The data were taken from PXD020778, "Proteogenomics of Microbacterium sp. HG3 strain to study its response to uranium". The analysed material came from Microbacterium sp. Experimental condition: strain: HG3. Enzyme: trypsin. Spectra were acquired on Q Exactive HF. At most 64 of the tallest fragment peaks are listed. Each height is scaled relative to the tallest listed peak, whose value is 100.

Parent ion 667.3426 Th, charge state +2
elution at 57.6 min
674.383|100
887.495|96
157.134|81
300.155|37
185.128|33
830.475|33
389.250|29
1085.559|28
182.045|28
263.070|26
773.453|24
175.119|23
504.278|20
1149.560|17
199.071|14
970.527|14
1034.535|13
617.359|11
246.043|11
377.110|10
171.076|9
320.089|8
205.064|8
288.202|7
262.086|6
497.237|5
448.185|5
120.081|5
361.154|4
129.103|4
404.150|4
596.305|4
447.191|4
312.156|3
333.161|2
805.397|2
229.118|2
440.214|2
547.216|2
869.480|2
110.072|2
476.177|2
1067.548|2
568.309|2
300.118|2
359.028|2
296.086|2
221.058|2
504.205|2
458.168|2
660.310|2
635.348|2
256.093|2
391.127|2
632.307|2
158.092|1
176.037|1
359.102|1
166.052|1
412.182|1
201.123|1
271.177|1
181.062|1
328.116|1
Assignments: 175.119 (y1); 288.202 (y2); 389.250 (y3); 504.278 (y4); 617.359 (y5); 674.383 (y6); 773.453 (y7); 830.475 (y8); 887.495 (y9); 1034.535 (y10); 1149.560 (y11); 185.128 (b2); 300.155 (b3); 447.191 (b4); 660.310 (b7); 158.092 (y1-NH3); 271.177 (y2-NH3); 869.480 (y9-H2O); 970.527 (y10-CH4SO); 1085.559 (y11-CH4SO); 440.214 (b5-CH4SO); 497.237 (b6-CH4SO); 596.305 (b7-CH4SO); 157.134 (a2); 632.307 (a7); 635.348 (parent-CH4SO^2); 201.123 (int LD-CO); 205.064 (int M(ox)G); 229.118 (int LD); 262.086 (int M(ox)GG); 263.070 (int DM(ox)); 320.089 (int DM(ox)G); 361.154 (int M(ox)GGV); 377.110 (int DM(ox)GG)
ID: ALDM(ox)GGVGLDTLR
How sure: 0.99
Alternative assignments: n/a
PTMs: oxidation on M4
Elemental formula: C55H96N16O20S
Monoisotopic mass: 1332.6708 Da
Intensity explained: 85%
Precursor neutral mass: 1332.671 Da
Stretches of unproven order: A1-L2